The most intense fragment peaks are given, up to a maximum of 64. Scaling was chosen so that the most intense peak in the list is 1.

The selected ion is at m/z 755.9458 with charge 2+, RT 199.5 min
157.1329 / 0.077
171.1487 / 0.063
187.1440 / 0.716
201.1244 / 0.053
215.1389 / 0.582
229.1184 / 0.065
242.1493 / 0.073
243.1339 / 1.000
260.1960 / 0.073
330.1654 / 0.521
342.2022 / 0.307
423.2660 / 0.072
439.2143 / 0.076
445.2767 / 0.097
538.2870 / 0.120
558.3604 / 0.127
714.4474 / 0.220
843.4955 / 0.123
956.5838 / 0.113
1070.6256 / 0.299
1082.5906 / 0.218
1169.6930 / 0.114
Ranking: {"IEVVNLEGVINALK": "very high, 99%"}
PTMs: none
Molecular formula: C68H119N17O21
Calculated monoisotopic mass: 1509.8766 Da
Error: +0.3 ppm
Backbone bonds with an ion: 9 of 13
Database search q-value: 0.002
Observed mass: 1509.877 Da
Annotation: 201.1244 int. EV-CO, 215.1389 a2, 229.1184 int. EV, 243.1339 b2, 260.1960 y2, 342.2022 b3, 423.2660 b4-H2O, 445.2767 y4, 538.2870 b5-NH3, 558.3604 y5, 714.4474 y7, 843.4955 y8, 956.5838 y9, 1070.6256 y10, 1169.6930 y11

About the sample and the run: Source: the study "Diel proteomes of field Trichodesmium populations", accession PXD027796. Hand-picked colonies rinsed in filtered seawater, collected on 0.2 µm filters and flash frozen; SDS protein extraction, tube-gel trypsin digestion; 4 h C18 nanoLC gradient on a Q Exactive HF, MS1 m/z 380-1280, data-dependent acquisition. Experimental condition: organism: Trichodesmium; material: colonies of mixed morphology; setting: open ocean surface, subtropical Atlantic; extract: SDS protein extract, tryptic digest. The protein sample was treated with trypsin for digestion. Recorded on Q Exactive HF.